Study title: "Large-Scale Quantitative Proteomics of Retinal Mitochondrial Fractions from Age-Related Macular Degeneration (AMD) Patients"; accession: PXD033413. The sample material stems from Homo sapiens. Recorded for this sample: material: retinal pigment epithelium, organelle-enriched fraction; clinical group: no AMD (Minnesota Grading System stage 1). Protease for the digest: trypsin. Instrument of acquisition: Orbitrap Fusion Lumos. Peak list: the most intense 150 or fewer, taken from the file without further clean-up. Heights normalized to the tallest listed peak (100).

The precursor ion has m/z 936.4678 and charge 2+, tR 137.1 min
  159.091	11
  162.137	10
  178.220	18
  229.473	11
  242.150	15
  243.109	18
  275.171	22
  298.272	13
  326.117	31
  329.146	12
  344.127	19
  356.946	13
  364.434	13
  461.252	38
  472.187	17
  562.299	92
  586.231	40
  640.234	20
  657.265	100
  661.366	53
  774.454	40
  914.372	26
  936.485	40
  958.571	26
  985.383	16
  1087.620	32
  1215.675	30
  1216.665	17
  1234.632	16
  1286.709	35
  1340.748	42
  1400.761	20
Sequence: C[+39.9949]SLQNAQEALIVTWQK - 0.70
Neutral mass: 1870.921 Da
Peak annotations: 275.171 is y2, 461.252 is y3, 562.299 is y4, 661.366 is y5, 774.454 is y6, 958.571 is y8, 1087.620 is y9, 1215.675 is y10, 1286.709 is y11, 1400.761 is y12, 344.127 is b3, 472.187 is b4, 586.231 is b5, 657.265 is b6, 914.372 is b8, 326.117 is b3-H2O, 640.234 is b6-NH3, 242.150 is internal LQ, 243.109 is internal QN, 329.146 is internal AQE, 159.091 is imm(W)